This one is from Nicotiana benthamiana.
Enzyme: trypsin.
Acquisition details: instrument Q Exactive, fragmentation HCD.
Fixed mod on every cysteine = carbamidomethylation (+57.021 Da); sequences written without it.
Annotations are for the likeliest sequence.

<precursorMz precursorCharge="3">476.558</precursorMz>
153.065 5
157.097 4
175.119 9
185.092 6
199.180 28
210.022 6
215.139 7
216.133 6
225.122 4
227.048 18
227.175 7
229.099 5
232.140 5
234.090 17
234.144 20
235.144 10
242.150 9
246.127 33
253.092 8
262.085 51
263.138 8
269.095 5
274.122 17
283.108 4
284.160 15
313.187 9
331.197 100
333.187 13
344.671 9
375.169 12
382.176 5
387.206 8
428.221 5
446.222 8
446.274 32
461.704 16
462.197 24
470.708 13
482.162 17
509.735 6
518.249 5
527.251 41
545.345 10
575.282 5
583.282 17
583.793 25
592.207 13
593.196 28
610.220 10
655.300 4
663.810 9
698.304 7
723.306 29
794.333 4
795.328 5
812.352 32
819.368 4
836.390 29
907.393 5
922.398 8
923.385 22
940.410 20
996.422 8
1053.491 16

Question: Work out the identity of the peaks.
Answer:
ion	m/z
y3-18(2+)	157.097
internal-PS	185.092
internal-LL-28	199.180
y2-18	216.133
internal-LL	227.175
a2	234.090
y2	234.144
internal-LQ	242.150
internal-CL-28	246.127
internal-DH	253.092
b2	262.085
internal-CL	274.122
y3-18	313.187
y3	331.197
b3	375.169
internal-CLL	387.206
y4	446.222
y8-18(2+)	461.704
y8-17(2+)	462.197
y8(2+)	470.708
internal-NDHD	482.162
y9-18(2+)	518.249
y9(2+)	527.251
y10-17(2+)	575.282
y5	583.282
y10(2+)	583.793
y11-17(2+)	655.300
y11(2+)	663.810
y6	698.304
y7-17	795.328
y7	812.352
y8-18	922.398
y8-17	923.385
y8	940.410
y9	1053.491

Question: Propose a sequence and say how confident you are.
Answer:
1) TCLLQNDHDPSK (near certain, 99%)